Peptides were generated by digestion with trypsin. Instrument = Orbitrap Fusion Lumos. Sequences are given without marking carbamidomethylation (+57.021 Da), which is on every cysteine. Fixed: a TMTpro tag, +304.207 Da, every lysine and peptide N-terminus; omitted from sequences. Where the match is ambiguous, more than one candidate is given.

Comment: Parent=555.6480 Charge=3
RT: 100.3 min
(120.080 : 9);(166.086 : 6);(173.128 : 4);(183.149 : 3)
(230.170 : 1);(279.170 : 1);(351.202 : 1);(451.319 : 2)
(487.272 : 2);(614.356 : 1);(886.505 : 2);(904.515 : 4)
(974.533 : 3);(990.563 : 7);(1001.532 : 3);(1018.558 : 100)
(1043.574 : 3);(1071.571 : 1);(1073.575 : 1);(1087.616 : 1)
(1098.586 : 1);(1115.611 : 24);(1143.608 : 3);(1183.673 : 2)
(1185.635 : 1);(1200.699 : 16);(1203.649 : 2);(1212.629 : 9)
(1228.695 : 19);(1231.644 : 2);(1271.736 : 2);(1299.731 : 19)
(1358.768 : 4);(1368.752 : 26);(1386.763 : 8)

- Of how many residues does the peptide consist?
  13 residues in total.

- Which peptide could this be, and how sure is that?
  GRPTSTNPIASIF
Estimated confidence: 99%
Other possibilities: n/a

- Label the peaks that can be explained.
  Imm-F (120.080), y1 (166.086), y2 (279.170), b6-H2O (886.505), b6 (904.515), a7 (990.563), b7-NH3 (1001.532), b7 (1018.558), a8 (1087.616), b8-NH3 (1098.586), b8 (1115.611), a9 (1200.699), b9 (1228.695), a10 (1271.736), b10 (1299.731), a11 (1358.768), b11-H2O (1368.752), b11 (1386.763)

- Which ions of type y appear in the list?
  y1 and y2.

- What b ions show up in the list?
  b6, b7, b8, b9, b10 and b11.